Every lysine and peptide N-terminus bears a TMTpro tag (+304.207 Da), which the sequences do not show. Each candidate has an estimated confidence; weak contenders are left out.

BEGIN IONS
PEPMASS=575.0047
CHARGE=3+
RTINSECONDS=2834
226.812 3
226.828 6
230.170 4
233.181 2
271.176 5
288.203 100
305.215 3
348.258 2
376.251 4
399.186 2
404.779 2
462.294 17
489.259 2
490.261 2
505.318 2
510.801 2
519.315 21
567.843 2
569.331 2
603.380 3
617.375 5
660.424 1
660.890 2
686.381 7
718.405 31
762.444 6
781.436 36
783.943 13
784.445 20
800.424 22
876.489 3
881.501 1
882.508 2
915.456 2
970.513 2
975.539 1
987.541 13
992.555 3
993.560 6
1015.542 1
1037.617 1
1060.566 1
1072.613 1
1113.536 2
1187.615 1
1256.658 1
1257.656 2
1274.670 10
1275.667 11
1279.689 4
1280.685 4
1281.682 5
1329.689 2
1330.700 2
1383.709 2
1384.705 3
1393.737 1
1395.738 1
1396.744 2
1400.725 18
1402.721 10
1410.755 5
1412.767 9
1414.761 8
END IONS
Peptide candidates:
1. AKDNPVSDIR, 0.99
Chemical formula: C62[13C]14H129N17[15N]4O23
Monoisotopic mass: 1721.9921 Da
Backbone bonds with an ion: 8 of 9
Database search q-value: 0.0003
Organism: Bdellovibrio bacteriovorus
Neutral mass: 1721.992 Da
Stretches of unproven order: I9-R10
Assignments: 271.176 is y(2)-NH3; 288.203 is y(2); 305.215 is cleaved tag; 348.258 is a(1); 376.251 is b(1); 399.186 is internal PVSD; 404.779 is b(2)^2+; 462.294 is b(3)^2+; 490.261 is y(4); 510.801 is b(4)-NH3^2+; 519.315 is b(4)^2+; 567.843 is b(5)^2+; 569.331 is parent-NH3^3+; 617.375 is b(6)^2+; 660.890 is b(7)^2+; 686.381 is y(6); 718.405 is b(8)^2+; 800.424 is y(7); 915.456 is y(8); 1037.617 is b(4)

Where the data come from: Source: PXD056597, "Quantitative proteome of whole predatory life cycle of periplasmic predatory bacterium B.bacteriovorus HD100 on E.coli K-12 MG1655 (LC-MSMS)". Biological source: Bdellovibrio bacteriovorus HD100. Proteins were subjected to digestion with trypsin. Data acquired on Orbitrap Fusion Lumos.